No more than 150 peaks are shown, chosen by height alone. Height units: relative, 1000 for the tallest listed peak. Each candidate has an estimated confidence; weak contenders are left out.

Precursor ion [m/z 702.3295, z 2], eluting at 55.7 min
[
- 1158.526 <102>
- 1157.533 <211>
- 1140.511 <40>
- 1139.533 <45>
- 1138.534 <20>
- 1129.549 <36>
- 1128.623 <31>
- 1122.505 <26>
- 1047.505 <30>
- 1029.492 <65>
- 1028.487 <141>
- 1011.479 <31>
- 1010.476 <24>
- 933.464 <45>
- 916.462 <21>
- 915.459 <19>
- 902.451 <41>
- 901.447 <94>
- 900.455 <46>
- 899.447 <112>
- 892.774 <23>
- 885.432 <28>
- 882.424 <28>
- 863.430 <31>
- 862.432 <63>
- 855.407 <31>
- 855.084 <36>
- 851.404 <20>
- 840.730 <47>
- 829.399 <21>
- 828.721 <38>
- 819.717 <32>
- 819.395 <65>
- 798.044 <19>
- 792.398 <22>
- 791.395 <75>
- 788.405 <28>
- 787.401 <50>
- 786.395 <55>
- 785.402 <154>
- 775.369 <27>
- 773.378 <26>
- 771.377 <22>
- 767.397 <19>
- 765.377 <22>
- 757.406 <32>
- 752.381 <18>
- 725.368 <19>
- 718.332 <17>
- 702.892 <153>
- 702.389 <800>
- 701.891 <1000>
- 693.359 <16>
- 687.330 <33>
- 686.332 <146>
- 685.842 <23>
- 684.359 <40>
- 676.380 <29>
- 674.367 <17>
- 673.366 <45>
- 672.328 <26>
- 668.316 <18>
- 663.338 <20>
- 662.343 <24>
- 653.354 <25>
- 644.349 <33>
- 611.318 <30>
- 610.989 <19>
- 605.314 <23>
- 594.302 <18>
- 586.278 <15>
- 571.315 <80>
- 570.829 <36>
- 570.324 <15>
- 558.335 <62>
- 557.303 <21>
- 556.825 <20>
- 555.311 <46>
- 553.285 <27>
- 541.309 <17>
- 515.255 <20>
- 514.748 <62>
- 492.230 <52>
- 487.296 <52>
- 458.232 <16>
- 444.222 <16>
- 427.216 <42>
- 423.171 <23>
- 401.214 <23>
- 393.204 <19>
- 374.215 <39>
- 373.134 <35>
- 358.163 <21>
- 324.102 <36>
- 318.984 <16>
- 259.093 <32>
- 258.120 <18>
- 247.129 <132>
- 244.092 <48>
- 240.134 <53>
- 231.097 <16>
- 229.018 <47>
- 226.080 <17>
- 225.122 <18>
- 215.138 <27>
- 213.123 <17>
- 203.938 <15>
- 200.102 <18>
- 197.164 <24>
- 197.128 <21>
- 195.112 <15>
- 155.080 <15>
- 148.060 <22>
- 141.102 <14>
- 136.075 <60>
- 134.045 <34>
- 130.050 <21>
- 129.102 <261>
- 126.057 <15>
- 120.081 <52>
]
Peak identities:
b10+	1157.53
b7+	785.40
b6+	686.33
b9+	1028.49
y2+	247.13
b8+	899.45
b5+	571.32
b9+ isotope	1029.49
b9++	514.75
b2-H2O+	240.13
b8+ isotope	900.46
b10-H2O+	1139.53
b10-NH3+	1140.51
int(NEE)	373.13
y1+	134.05
b6+ isotope	687.33
a7+	757.41
b8-NH3+	882.42
b9-H2O+	1010.48
y3-H2O+	358.16
b7-H2O+	767.40
b7++	393.20
b6-H2O+	668.32
y6+	718.33
Best match: KEAELDVNEELD
How sure: 0.99
Molecular formula: C58H94N14O26
Calculated monoisotopic mass: 1402.6464 Da
Precursor mass error: -1.4 ppm
Share of listed intensity explained: 24%
Bonds covered: 7 of 11
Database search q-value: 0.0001
Source protein: Platelet-activating factor acetylhydrolase IB subunit beta (PAFAH1B1, P43034)
Protein positions: 33-44
Precursor neutral mass: 1402.644 Da
Order taken from the database: K1-L5

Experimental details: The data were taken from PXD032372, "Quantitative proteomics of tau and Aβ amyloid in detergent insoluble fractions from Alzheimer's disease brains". In terms of species, the sample is from Homo sapiens. Digested with Lys-N. These are HCD spectra acquired on Orbitrap Eclipse.